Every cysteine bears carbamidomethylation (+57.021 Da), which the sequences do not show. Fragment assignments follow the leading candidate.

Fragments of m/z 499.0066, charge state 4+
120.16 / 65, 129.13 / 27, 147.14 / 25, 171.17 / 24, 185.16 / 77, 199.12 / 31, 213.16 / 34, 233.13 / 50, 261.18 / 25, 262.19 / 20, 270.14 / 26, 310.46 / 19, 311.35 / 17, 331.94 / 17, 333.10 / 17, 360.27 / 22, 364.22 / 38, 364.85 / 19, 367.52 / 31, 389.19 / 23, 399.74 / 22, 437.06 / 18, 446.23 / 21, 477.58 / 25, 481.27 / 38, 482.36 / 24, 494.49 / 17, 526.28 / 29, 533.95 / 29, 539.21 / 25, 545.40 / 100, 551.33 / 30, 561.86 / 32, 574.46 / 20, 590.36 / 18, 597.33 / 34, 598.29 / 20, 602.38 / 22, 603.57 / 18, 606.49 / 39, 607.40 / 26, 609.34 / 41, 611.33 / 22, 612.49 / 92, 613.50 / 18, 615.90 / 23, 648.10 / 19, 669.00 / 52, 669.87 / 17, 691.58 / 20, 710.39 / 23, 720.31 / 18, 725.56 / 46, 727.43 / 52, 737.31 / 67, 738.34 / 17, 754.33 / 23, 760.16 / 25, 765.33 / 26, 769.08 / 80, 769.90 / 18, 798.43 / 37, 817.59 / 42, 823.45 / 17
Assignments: y14(3+) = 545.40, y10(2+) = 612.49, y13(2+) = 769.08, a2 = 185.16, immonium F = 120.16, y11(2+) = 669.00, y12(2+) = 725.56, y14(2+) = 817.59, b2 = 213.16, y9(2+) = 561.86, y4 or y8(2+) = 526.28, y1-H2O = 129.13, y1 = 147.14, y2 = 261.18, y3 = 389.19, y6 = 754.33, b3 = 360.27, y7(2+) or y11(3+) = 446.23
Candidates: {"VLFPSLITACHNNHQNK": 0.99}
Mods: only the fixed ones
Share of listed intensity explained: 41%
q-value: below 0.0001
Protein match: S phase cyclin A-associated protein in the ER (Scaper, F8VQ70)
Species: Mus musculus
Measured neutral mass: 1991.997 Da
Residues whose order the peaks leave open: V1-L2, A9-H11, N12-H14

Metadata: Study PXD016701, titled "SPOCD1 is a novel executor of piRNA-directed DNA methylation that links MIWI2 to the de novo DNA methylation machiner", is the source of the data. This one is from Mus musculus. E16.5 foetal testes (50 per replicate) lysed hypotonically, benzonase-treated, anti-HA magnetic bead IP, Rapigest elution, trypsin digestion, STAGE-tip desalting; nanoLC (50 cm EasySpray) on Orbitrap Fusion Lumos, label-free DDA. Recorded for this sample: material: foetal testis; time: embryonic day 16.5; genotype: wild type; treatment: benzonase; extract: anti-HA immunoprecipitation. Protein digestion was performed with trypsin. Fragmentation: HCD; instrument: Orbitrap Fusion Lumos. MS2 resolution: low (0.5 m/z tolerance).